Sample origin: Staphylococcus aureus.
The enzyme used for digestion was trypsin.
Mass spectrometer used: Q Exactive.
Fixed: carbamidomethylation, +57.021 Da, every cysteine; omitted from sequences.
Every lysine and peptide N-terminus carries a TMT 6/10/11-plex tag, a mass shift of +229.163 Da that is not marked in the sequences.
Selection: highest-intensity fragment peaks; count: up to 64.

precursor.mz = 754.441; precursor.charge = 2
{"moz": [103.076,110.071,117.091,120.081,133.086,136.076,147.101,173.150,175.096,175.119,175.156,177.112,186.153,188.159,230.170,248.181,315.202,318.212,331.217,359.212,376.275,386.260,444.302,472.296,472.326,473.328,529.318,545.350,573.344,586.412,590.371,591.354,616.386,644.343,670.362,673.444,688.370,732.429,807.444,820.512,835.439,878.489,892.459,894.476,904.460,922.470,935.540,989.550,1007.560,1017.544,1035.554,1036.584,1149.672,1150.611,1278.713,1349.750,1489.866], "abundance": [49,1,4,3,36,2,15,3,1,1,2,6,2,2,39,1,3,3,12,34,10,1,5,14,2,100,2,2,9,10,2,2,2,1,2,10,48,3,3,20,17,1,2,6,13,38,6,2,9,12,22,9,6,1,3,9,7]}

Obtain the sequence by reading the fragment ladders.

The precursor appears at m/z 754.441 with charge 2+; its neutral mass is 1506.867 Da.

Take water plus a proton (19.018) as the start and read the y series from the C-terminus:
y1 376.275: +357.257 = K(+229.16)
y2 473.328: +97.053 = P
y3 586.412: +113.084 = L/I
y4 673.444: +87.032 = S
y5 820.512: +147.068 = F
y6 935.540: +115.028 = D
y7 1036.584: +101.044 = T
y8 1149.672: +113.088 = L/I
MH+ - last y ion: 358.20 = E with the terminal +229.16

We read the b series from the N-terminus, starting from a proton (1.007):
b1 359.212: +358.205 = E with the terminal +229.16
b2 472.296: +113.084 = L/I
b3 573.344: +101.048 = T
b4 688.370: +115.026 = D
b5 835.439: +147.069 = F
b6 922.470: +87.031 = S
b7 1035.554: +113.084 = L/I
Beyond the last b ion, up to the whole peptide (MH+, less water): 454.31 = a gap that could be K(+229.16) + P

Answer: the peptide is ELTDFSLPK, with calculated mass 1506.870 Da. Telling L from I takes more than these masses.

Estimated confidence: confident, 99%
Matched peaks: 120.081 -> immonium F | 230.170 -> intact tag | 331.217 -> a1+ | 359.212 -> b1+ | 376.275 -> y1+ | 444.302 -> a2+ | 472.296 -> b2+ | 473.328 -> y2+ | 545.350 -> a3+ | 573.344 -> b3+ | 586.412 -> y3+ | 670.362 -> b4-H2O+ | 673.444 -> y4+ | 688.370 -> b4+ | 807.444 -> a5+ | 820.512 -> y5+ | 835.439 -> b5+ | 894.476 -> a6+ | 904.460 -> b6-H2O+ | 922.470 -> b6+ | 935.540 -> y6+ | 1007.560 -> a7+ | 1017.544 -> b7-H2O+ | 1035.554 -> b7+ | 1036.584 -> y7+ | 1149.672 -> y8+